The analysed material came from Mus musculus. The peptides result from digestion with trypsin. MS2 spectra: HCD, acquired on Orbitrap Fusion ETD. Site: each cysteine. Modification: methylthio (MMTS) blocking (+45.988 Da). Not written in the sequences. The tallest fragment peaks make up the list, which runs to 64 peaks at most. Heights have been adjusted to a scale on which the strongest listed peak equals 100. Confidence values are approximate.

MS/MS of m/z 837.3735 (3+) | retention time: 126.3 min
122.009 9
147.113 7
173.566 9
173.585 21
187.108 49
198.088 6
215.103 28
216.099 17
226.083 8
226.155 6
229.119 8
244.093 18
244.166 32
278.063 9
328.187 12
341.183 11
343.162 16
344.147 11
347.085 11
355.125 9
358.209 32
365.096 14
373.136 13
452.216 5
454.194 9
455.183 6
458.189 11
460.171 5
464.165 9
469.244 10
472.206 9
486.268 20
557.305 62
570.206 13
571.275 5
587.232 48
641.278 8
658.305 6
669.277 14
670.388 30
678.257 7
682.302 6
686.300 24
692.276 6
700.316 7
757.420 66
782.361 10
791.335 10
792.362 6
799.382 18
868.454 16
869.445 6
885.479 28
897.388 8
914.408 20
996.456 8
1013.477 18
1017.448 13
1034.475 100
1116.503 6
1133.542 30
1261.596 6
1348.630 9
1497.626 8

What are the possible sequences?
DVENEVLDVCSQVCQSLAQNPK, 0.99

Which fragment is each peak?
y9 1034.475; y7 757.420; y5 557.305; a2 187.108; b5 587.232; y2 244.166; y3 358.209; y10 1133.542; y6 670.388; y8 885.479; b2 215.103; b6 686.300; b8 914.408; y4 486.268; internal EN 244.093; b9 1013.477; b7 799.382; internal SQ 216.099; y8-NH3 868.454; internal VEN 343.162; internal CSQ 365.096; b6-NH3 669.277; b5-NH3 570.206; internal ENE 373.136; y9-NH3 1017.448; internal VLD 328.187; internal CSQ-H2O 347.085; y3-NH3 341.183; b3 344.147; b4 458.189; y4-NH3 469.244; b7-NH3 782.361; internal VENE 472.206; internal VCSQ 464.165; internal CQ 278.063; y12 1348.630; internal ENE-H2O 355.125; internal EN-H2O 226.083; y13 1497.626; internal VE 229.119; b9-NH3 996.456; b8-NH3 897.388; y1 147.113; y2-H2O 226.155; internal SQ-H2O 198.088; y11 1261.596; a6 658.305

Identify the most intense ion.
The ion y9 accounts for m/z 1034.475: the last 9 residues (CQSLAQNPK), charge 1+.

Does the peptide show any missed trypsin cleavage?
The peptide contains none.

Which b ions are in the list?
b2, b3, b4, b5, b6, b7, b8 and b9.

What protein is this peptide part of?
Predicted gene 12888 (Gm12888, Q3UW77), residues 78 to 99.